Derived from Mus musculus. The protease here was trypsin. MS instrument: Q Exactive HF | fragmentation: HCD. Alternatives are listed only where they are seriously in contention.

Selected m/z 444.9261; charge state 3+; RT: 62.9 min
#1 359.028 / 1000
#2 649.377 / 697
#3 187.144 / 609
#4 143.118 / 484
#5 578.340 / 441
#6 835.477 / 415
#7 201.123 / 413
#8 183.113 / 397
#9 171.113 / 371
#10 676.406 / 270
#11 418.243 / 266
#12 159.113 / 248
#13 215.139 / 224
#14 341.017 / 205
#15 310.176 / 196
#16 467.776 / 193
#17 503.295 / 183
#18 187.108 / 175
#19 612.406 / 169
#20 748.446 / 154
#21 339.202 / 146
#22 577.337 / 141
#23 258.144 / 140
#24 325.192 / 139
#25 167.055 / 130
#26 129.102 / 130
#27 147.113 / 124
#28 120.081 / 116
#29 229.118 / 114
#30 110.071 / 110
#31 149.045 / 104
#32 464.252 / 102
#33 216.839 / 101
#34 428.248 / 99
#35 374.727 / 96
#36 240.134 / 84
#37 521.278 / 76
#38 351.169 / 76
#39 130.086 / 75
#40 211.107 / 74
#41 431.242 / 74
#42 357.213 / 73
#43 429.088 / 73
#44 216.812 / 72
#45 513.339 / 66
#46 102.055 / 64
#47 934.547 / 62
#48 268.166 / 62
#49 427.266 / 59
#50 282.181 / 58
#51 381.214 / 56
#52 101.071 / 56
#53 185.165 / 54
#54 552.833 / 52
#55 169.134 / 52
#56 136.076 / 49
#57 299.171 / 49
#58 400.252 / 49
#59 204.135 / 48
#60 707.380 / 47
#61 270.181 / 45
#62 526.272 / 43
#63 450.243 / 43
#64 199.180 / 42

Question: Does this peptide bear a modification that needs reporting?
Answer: The answer is no.

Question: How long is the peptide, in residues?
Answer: It has 13 residues.

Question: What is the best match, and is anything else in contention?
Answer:
- EVVAVSVAGAFRK, 0.99

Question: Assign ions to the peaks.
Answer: 102.06 is a1+, 120.08 is imm F, 129.10 is y1-H2O+, 130.09 is y1-NH3+, 147.11 is y1+, 201.12 is a2+, 211.11 is b2-H2O+, 229.12 is b2+, 240.13 is int(AVS-H2O), 258.14 is int(AVS), 270.18 is int(VVA), 299.17 is int(VAGA), 310.18 is b3-H2O+, 325.19 is y6++, 357.21 is int(VAVS), 374.73 is y7++, 381.21 is b4-H2O+, 418.24 is y8++, 467.78 is y9++, 503.30 is y10++, 552.83 is y11++, 578.34 is y5+, 649.38 is y6+, 748.45 is y7+, 835.48 is y8+, 934.55 is y9+
Another precursor seems to contribute: TLVLLM(ox)GK (2+, m/z 445.77): 204.14 is y2+, 215.14 is b2+, 351.17 is y3+, 464.25 is y4+, 577.34 is y5+, 676.41 is y6+